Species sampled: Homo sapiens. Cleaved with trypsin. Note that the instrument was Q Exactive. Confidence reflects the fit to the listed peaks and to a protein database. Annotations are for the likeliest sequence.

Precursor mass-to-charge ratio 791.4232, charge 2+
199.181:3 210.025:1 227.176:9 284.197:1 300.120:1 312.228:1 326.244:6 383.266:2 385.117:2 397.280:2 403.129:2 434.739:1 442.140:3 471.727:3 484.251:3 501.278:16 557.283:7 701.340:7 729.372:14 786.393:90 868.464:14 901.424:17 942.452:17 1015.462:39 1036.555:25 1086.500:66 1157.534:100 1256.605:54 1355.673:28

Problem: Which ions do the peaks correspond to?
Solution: y(4) 501.278 | y(6) +PM 729.372 | y(7) +G 786.393 | y(8) +D 901.424 | y(9) +N 1015.462 | y(10) +A 1086.500 | y(11) +A 1157.534 | y(12) +V 1256.605 | y(13) +V 1355.673 | b(2) +IL 227.176 | b(3) +V 326.244 | y(4)-NH3 484.251 | a(2) 199.181 | int. LVV 312.228 | int. LVVA 383.266

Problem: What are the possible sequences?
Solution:
#1 ILVVAANDGPMPQTR 0.99